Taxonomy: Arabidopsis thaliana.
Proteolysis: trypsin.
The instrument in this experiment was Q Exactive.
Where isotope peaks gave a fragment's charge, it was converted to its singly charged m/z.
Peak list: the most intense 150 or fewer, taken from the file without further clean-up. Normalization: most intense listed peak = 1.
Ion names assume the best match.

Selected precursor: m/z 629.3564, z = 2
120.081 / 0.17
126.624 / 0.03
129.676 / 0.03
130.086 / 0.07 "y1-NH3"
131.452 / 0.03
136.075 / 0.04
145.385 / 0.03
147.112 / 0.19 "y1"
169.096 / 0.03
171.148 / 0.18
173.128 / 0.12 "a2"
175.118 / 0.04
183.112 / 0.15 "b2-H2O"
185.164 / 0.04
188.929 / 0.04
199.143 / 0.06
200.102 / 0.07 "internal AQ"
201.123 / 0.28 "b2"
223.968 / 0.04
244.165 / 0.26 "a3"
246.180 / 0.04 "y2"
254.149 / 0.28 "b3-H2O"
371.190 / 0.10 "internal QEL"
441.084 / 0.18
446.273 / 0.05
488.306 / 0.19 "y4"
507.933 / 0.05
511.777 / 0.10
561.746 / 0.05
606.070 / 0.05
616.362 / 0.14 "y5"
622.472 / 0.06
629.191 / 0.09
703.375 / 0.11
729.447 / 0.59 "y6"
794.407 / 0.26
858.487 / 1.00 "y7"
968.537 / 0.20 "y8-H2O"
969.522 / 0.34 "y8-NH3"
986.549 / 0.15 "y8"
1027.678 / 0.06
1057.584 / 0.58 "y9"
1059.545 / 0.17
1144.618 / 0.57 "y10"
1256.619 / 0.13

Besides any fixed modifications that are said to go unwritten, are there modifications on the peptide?
No, none.

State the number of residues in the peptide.
11 residues long.

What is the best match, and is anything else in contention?
LSAQELQELVK (prob. 0.99)

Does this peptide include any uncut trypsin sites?
No missed sites.

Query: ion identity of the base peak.
The ion y7 gives the peak at m/z 858.487; it corresponds to the last 7 residues (ELQELVK), charge 1+.

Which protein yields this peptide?
Thioredoxin-like protein CITRX, chloroplastic (CITRX, Q9M7X9), residues 80 to 90; it is shared, with other genes numbering 2.

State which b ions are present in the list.
b2.